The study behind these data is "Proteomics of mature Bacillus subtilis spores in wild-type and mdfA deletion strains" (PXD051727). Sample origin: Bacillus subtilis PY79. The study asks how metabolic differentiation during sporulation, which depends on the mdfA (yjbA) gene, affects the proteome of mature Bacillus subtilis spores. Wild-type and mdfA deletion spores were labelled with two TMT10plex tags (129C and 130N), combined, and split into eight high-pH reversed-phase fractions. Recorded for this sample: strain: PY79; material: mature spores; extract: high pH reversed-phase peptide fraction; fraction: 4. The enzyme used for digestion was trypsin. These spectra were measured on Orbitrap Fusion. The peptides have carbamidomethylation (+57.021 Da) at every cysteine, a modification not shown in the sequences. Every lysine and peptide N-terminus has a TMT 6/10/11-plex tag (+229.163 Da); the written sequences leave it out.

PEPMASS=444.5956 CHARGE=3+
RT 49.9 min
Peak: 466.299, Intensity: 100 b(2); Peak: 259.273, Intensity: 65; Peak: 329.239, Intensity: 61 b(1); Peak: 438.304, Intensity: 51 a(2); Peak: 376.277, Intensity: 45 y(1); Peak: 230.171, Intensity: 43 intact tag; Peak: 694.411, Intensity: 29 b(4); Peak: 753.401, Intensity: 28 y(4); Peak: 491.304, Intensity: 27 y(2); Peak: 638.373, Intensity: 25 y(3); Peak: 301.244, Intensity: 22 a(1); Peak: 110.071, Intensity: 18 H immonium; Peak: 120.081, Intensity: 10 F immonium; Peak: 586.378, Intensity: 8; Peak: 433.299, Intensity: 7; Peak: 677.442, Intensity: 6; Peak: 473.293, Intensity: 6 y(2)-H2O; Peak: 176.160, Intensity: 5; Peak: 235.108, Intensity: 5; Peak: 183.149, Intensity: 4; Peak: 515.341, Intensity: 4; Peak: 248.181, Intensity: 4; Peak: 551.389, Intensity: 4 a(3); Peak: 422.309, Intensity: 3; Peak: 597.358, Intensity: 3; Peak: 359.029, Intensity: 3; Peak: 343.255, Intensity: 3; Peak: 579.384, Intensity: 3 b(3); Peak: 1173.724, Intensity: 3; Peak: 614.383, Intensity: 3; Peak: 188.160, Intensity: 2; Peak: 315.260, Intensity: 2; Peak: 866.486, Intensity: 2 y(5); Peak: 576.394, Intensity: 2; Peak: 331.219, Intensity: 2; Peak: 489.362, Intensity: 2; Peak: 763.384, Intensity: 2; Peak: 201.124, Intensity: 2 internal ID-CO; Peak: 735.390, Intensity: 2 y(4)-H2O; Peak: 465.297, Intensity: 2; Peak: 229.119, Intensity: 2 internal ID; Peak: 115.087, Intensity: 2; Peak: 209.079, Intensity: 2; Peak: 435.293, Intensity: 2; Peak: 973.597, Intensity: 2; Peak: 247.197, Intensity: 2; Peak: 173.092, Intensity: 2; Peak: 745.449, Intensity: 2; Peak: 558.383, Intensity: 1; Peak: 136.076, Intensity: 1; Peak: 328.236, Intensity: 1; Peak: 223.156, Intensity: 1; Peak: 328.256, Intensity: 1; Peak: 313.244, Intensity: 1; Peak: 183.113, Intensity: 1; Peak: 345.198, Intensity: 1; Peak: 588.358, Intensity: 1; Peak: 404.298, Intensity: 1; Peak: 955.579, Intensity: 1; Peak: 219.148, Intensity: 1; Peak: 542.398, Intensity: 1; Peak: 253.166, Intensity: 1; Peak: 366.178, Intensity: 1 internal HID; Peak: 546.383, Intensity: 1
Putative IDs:
1. VHIDFDK: almost certain, 99%
Theoretical neutral mass: 1330.7651 Da; Mass error: -0.1 ppm; Share of listed intensity explained: 73%; Bond coverage: 6 of 6; From protein: Long-chain-fatty-acid--CoA ligase (lcfA, P94547); Location: 172-178; Neutral mass: 1330.765 Da; Stretches of unproven order: none